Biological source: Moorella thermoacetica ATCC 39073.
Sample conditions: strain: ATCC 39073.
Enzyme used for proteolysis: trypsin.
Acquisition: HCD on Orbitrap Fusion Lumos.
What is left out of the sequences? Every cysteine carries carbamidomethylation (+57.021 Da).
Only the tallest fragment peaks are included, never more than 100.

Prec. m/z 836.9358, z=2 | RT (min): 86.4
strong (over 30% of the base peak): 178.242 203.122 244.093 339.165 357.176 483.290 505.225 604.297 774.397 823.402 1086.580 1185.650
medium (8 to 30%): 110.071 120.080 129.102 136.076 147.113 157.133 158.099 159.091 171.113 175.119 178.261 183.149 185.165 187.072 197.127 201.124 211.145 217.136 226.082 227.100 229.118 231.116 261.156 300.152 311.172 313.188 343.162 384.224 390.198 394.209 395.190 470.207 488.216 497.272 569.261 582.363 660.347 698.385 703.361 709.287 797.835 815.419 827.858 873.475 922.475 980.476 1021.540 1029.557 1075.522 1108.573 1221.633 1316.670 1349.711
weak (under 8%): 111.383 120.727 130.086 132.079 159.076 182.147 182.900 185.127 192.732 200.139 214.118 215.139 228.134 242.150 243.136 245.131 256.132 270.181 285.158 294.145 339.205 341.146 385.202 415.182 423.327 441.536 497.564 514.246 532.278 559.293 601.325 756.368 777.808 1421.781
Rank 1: ENLMVGGVVAVVDENK
Conf.: 0.99
Chemical formula: C71H121N19O25S | Precursor mass error: +4.1 ppm | Explained intensity: 50% | Bonds covered: 13 of 15 | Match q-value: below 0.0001 | Residues the ladder does not order: E1-N2, G7-V8
Ions assigned: 129.102 -> y1-H2O, 130.086 -> y1-NH3, 147.113 -> y1, 171.113 -> int(VA), 200.139 -> int(NL-CO), 203.122 -> int(MV-CO), 214.118 -> int(VGG), 217.136 -> int(LM-CO), 226.082 -> b2-H2O, 228.134 -> int(NL), 231.116 -> int(MV), 244.093 -> b2, 245.131 -> int(LM), 261.156 -> y2, 270.181 -> int(VVA), 313.188 -> int(VGGV), 339.165 -> b3-H2O, 357.176 -> b3, 390.198 -> y3, 470.207 -> b4-H2O, 488.216 -> b4, 505.225 -> y4, 604.297 -> y5, 703.361 -> y6, 774.397 -> y7, 873.475 -> y8, 1029.557 -> y10, 1086.580 -> y11, 1185.650 -> y12